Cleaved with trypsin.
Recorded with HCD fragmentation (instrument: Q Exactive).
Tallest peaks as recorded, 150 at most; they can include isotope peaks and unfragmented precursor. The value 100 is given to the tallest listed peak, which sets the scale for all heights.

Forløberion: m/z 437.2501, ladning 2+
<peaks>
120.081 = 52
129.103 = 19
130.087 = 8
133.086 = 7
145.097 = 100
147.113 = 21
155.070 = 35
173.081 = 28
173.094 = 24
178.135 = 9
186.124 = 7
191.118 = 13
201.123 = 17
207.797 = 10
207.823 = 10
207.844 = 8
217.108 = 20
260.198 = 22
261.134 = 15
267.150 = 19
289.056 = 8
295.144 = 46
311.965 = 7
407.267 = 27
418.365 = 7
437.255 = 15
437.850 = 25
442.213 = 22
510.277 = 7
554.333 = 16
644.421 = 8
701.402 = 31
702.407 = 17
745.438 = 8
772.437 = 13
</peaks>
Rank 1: TAFFFLK
Estimated confidence: 0.99
Runners-up: none found
Mods: none | Formula: C46H64N8O9 | Precursor error: +6.9 ppm | Explained intensity: 62% | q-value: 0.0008 | Precursor neutral mass: 872.486 Da | Order not fixed by the main ion series: none
Ion assignments: 120.081 [immonium F]; 129.103 [y1-H2O]; 130.087 [y1-NH3]; 145.097 [a2]; 147.113 [y1]; 173.094 [b2]; 260.198 [y2]; 267.150 [internal-FF-CO]; 295.144 [internal-FF]; 407.267 [y3]; 442.213 [internal-FFF]; 554.333 [y4]; 701.402 [y5]; 702.407 [y5 isotope]; 772.437 [y6]